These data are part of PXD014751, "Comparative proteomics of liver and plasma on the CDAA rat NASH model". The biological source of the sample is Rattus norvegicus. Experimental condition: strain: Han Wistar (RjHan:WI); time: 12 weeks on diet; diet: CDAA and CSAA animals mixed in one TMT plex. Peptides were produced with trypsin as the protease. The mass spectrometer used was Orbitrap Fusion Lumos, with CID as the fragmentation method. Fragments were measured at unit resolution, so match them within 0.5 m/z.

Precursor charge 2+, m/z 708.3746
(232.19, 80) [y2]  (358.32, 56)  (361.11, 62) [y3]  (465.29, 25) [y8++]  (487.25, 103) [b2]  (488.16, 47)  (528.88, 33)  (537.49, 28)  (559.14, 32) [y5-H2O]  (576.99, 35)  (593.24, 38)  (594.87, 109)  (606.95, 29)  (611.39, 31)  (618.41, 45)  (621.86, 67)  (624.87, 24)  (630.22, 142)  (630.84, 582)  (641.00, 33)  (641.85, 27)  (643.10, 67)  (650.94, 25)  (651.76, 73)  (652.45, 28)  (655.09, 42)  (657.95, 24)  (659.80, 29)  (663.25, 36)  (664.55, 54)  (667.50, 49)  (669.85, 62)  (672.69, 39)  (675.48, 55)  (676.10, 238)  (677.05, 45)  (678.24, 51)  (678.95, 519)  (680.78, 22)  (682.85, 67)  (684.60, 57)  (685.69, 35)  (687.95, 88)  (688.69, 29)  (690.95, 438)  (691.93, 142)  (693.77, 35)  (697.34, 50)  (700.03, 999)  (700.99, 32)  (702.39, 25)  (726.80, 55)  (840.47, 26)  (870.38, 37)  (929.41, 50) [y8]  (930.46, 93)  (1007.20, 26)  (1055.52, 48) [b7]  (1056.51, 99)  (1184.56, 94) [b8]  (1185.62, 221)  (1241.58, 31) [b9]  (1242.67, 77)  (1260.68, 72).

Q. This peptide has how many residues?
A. 10 residues in total.

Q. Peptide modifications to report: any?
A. Yes, it is modified: a TMT 6/10/11-plex tag on the N-terminus.

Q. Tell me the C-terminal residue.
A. That is arginine (R).

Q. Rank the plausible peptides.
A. (tmt)-QEPVRSEEGR
Match probability: 0.95

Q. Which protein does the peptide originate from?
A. Ras homolog family member C (Rhoc, A0ABZ3NNM4), residues 206 to 215.

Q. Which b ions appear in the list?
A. b2, b7, b8 and b9.

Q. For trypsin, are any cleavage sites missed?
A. 1: after R5.

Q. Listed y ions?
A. y2, y3 and y8.